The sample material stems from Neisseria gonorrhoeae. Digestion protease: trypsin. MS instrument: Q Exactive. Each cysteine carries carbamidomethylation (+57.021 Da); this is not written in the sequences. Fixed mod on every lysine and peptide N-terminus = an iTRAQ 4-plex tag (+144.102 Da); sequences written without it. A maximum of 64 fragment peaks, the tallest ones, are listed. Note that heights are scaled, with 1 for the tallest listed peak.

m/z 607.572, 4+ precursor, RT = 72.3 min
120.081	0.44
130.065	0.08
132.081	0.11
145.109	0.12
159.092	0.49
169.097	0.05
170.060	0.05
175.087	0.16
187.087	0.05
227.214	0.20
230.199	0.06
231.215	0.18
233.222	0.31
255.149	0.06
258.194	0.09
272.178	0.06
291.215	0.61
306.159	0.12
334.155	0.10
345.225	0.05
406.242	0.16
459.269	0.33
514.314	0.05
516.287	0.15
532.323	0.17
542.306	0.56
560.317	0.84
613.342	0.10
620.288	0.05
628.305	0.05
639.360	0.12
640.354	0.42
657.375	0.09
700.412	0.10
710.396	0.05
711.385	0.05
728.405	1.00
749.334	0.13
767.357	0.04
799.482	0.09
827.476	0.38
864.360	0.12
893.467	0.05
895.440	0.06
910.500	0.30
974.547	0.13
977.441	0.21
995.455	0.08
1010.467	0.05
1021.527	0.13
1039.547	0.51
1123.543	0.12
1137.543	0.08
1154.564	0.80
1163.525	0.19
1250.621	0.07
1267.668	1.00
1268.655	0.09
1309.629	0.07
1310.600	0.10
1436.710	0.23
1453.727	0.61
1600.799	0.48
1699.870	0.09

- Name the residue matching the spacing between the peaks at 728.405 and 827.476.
  The residue matching the gap of 99.071 is valine (V), residue mass 99.068.

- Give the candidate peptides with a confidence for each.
  LSNTPAVFWLDENRPHDK 0.99

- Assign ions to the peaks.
  y1 at 291.215 | y2 at 406.242 | y4 at 640.354 | y6 at 910.500 | y7 at 1039.547 | y8 at 1154.564 | y10 at 1453.727 | y11 at 1600.799 | y12 at 1699.870 | b1 at 258.194 | b2 at 345.225 | b3 at 459.269 | b4 at 560.317 | b5 at 657.375 | b6 at 728.405 | b7 at 827.476 | b8 at 974.547 | y6-NH3 at 893.467 | y7-H2O at 1021.527 | y8-NH3 at 1137.543 | y9-NH3 at 1250.621 | y10-NH3 at 1436.710 | b4-H2O at 542.306 | b5-H2O at 639.360 | b6-H2O at 710.396 | b6-NH3 at 711.385 | a1 at 230.199 | a4 at 532.323 | a6 at 700.412 | a7 at 799.482 | int. PA at 169.097 | int. FW-CO at 306.159 | int. FW at 334.155 | Imm-F at 120.081 | Imm-W at 159.092 | whole tag at 145.109

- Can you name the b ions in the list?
  b1, b2, b3, b4, b5, b6, b7 and b8.

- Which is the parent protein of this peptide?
  Isocitrate dehydrogenase [NADP] (icd2, A0AB74EG42), residues 480 to 497; the same sequence is also encoded elsewhere (other genes: 3).

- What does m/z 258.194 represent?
  Peak at m/z 258.194, assigned b1: the first residue (L), charge 1+.

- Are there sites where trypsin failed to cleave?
  No.